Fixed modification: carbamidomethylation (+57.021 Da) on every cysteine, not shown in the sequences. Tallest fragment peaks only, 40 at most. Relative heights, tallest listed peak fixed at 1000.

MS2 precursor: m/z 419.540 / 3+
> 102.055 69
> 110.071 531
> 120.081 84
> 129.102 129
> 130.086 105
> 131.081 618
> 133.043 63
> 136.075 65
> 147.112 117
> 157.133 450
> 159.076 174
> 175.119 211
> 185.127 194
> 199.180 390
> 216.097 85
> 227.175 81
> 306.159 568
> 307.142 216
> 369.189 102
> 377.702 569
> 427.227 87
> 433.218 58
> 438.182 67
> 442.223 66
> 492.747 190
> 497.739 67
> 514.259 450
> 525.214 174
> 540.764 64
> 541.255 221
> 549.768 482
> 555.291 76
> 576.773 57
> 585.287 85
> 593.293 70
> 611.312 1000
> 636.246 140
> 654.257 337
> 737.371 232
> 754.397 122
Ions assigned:
m/z 175.119: y1+ +R
m/z 754.397: y5+
m/z 377.702: y5++
m/z 442.223: y6++ +E
m/z 492.747: y7++ +T
m/z 549.768: y8++ +N
m/z 585.287: y9++ +A
m/z 159.076: b2+ +SA
m/z 737.371: y5-NH3+
m/z 369.189: y5-NH3++
m/z 433.218: y6-H2O++
m/z 540.764: y8-H2O++
m/z 541.255: y8-NH3++
m/z 576.773: y9-NH3++
m/z 131.081: a2+
m/z 102.055: E immonium
m/z 136.075: Y immonium
Proposed peptide: SANTEPYYRR
Estimated probability: 99%
Modified residues: none
Molecular formula: C54H81N17O18
Bonds covered: 6 of 9
Protein: Transformation/transcription domain-associated protein (TRRAP, Q9Y4A5)
Protein positions: 952-961
Neutral mass: 1255.598 Da
Residues whose order the peaks leave open: P6-R9

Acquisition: The origin of the sample is Homo sapiens. The sample: strain: HEK293; material: cells; extract: total proteome; method: SILAC labelling; fraction: 01. The digestion used trypsin. Which fragmentation method? HCD.